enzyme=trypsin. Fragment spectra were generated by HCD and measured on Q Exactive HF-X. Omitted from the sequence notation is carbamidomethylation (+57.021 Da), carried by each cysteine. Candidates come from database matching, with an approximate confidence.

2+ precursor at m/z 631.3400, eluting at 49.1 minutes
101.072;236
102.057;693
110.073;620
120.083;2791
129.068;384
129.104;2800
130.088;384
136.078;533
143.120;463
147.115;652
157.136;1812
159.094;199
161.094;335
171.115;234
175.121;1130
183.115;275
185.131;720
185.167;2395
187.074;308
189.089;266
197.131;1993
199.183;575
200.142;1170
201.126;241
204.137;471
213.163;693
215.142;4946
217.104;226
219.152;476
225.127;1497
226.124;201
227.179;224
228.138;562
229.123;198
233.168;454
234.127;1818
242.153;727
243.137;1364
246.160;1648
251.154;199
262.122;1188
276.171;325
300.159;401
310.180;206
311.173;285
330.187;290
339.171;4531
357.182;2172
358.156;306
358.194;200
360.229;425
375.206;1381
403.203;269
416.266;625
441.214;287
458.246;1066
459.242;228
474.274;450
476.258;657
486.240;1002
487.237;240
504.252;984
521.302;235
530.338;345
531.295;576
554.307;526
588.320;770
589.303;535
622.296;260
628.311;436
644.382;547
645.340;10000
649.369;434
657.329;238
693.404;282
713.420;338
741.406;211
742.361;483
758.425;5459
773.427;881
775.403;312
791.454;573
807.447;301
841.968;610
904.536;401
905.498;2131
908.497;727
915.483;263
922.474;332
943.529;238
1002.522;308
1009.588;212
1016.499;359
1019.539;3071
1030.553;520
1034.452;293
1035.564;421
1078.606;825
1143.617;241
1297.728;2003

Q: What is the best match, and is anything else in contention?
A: EINFIGNVEAR
Estimated confidence: 99%
Alternative assignments: none

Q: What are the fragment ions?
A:
  175.12 y1 +R
  246.16 y2 +A
  375.21 y3 +E
  474.27 y4 +V
  588.32 y5 +N
  645.34 y6 +G
  758.43 y7 +I
  905.50 y8 +F
  1019.54 y9 +N
  243.14 b2 +EI
  357.18 b3 +N
  504.25 b4 +F
  628.31 y6-17
  741.41 y7-17
  1002.52 y9-17
  225.13 b2-18
  339.17 b3-18
  486.24 b4-18
  657.33 b6-17
  102.06 a1
  215.14 a2
  476.26 a4
  143.12 int(IG-28)
  171.12 int(IG)
  200.14 int(IN-28)
  201.13 int(VE-28)
  228.14 int(IN)
  229.12 int(VE)
  234.13 int(NF-28)
  262.12 int(NF)
  300.16 int(VEA)
  120.08 Imm-F